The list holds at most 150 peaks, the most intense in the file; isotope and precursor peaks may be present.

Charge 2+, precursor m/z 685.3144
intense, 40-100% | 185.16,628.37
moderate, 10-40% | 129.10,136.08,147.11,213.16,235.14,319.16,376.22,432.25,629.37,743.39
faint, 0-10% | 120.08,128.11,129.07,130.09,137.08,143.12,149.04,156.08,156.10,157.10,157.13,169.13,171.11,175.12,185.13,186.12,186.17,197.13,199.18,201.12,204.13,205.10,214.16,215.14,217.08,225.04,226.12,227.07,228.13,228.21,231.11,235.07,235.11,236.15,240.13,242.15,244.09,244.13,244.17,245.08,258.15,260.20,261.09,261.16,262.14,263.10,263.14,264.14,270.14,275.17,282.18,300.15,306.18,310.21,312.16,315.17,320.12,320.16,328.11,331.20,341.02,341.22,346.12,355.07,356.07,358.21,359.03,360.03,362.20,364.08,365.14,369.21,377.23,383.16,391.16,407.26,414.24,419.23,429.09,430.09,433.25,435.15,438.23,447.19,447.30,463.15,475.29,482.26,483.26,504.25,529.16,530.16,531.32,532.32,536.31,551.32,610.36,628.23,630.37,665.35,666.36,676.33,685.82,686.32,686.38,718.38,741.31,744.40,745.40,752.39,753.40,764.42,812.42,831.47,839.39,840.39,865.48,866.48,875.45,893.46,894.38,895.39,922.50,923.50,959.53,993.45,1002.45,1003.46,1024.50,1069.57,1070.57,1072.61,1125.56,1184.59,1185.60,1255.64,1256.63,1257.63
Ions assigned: 147.11 -> y1+ | 260.20 -> y2+ | 407.26 -> y3+ | 536.31 -> y4+ | 665.35 -> y5+ | 764.42 -> y6+ | 893.46 -> y7+ | 1024.50 -> y8+ | 1125.56 -> y9+ | 245.08 -> b2+ | 346.12 -> b3+ | 129.10 -> y1-H2O+ | 130.09 -> y1-NH3+ | 875.45 -> y7-H2O+ | 504.25 -> y8-NH3++ | 227.07 -> b2-H2O+ | 328.11 -> b3-H2O+ | 217.08 -> a2+ | 120.08 -> Imm-F | 666.36 -> y5+ isotope
Candidate peptides:
* EDTMEVEEFLK | 0.90
Modified residues: none
Formula: C59H92N12O23S
Share of listed intensity explained: 9%
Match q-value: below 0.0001
Precursor neutral mass: 1368.614 Da
Stretches of unproven order: E1-D2
Apparently also in the isolation window: IADFGLSNLYQK, charge 2, m/z 684.86; its peaks: 185.13 -> b2+ | 275.17 -> y2+ | 300.15 -> b3+ | 438.23 -> y3+ | 551.32 -> y4+ | 752.39 -> y6+ | 865.48 -> y7+ | 922.50 -> y8+ | 1069.57 -> y9+ | 1184.59 -> y10+ | 1255.64 -> y11+

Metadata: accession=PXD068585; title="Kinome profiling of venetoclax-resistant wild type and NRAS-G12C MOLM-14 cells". The sample comes from Homo sapiens. Sample details: strain: MOLM-14; material: cells; genotype: NRAS G12C; extract: multiplexed kinase inhibitor bead enrichment. Proteins were digested with trypsin. The peptide ions were fragmented by HCD; the mass spectrometer was Q Exactive HF.